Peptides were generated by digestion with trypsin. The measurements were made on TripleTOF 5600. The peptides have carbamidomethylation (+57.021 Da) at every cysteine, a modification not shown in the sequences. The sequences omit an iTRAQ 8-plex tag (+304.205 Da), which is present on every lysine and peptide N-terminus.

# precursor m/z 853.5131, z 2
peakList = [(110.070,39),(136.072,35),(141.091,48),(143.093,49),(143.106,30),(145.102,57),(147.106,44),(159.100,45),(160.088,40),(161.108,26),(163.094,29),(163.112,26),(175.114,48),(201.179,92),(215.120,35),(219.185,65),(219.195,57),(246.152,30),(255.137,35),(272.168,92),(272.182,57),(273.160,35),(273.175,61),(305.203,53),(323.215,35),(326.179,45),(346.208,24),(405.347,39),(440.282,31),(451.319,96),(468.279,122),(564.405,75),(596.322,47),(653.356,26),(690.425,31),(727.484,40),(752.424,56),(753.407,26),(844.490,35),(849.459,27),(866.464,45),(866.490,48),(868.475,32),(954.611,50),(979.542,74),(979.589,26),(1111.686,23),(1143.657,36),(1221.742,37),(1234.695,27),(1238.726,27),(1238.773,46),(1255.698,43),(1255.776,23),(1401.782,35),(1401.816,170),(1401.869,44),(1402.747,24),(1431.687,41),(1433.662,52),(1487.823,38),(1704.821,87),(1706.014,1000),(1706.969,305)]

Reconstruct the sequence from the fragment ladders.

A neutral mass of 1705.012 Da follows from the precursor at m/z 853.5131 with charge 2+.

y ladder from the C-terminus, baseline water + proton = 19.018:
y1 451.319: +432.301 = K(+304.21)
y2 564.405: +113.086 = L/I
y(n) 954.611: +390.206 = a gap, not read here
The last y ion falls 751.41 short of MH+, which corresponds to a gap, not read here

We read the b series from the N-terminus, starting from a proton (1.007):
b1 468.279: +467.272 = Y with the terminal +304.21
b3 653.356: +185.077 = a gap that may be A + N, or G + Q (this step gives no order)
b4 752.424: +99.068 = V
b5 866.464: +114.040 = N
b6 979.542: +113.078 = L/I
b8 1255.698: +276.156 = a gap that may be L/I + Y (this step gives no order)
Subtract the last b ion from the whole peptide (MH+, less water): 432.31 = K(+304.21)

Across the two ladders, b 979.542 to the complement of y 564.405: 163.08 = Y

Result: Y[gap 185.077]VNLYLK, incomplete where a mass is shown. I and L are not distinguished.

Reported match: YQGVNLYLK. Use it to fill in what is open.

- QG: calculated 185.080, observed 185.077
The peptide's calculated mass is 1705.002 Da.

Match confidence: 99%
Peak annotations: 451.32: y1 +K | 564.41: y2 +L | 954.61: y5 +NLY | 1238.73: y8 +QGV | 468.28: b1 +Y | 653.36: b3 +QG | 752.42: b4 +V | 866.46: b5 +N | 979.54: b6 +L | 1255.70: b8 +YL | 440.28: a1 | 844.49: p-H2O^2 | 1706.01: p